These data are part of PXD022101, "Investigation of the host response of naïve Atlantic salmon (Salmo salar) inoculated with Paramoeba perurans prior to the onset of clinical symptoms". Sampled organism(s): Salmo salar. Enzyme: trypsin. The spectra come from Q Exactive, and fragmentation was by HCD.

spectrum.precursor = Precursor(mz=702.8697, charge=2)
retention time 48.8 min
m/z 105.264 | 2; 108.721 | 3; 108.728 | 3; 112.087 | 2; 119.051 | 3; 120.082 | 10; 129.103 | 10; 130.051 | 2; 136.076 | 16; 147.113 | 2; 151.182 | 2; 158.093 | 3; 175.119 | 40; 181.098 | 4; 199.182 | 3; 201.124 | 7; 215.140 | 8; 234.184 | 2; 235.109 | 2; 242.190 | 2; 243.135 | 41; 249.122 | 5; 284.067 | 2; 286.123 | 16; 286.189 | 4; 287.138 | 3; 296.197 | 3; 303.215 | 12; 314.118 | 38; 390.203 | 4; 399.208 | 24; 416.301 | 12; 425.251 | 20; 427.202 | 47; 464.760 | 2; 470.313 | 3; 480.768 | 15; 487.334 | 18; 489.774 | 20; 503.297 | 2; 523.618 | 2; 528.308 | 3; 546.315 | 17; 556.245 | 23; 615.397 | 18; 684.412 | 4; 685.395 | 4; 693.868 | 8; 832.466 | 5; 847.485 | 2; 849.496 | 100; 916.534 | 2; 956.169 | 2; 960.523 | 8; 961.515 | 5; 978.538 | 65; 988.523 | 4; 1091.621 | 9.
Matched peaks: 112.087 imm(R-NH3) | 120.082 imm(F) | 158.093 y1-NH3 | 175.119 y1 | 215.140 int LE-CO | 235.109 int FS | 243.135 int LE | 286.123 a3 | 286.189 y2-NH3 | 287.138 int SQA | 303.215 y2 | 314.118 b3 | 390.203 int LEF | 399.208 a4 | 416.301 y3 | 425.251 y7(2+) | 427.202 b4 | 470.313 y4-NH3 | 480.768 y8-H2O(2+) | 487.334 y4 | 489.774 y8(2+) | 546.315 y9(2+) | 556.245 b5 | 615.397 y5 | 684.412 y6-H2O | 685.395 y6-NH3 | 693.868 p-H2O(2+) | 832.466 y7-NH3 | 849.496 y7 | 960.523 y8-H2O | 961.515 y8-NH3 | 978.538 y8 | 1091.621 y9
Candidates, best first:
1. C(pyrocam)GLLEFSQALKR (70%)
Observed mass: 1403.725 Da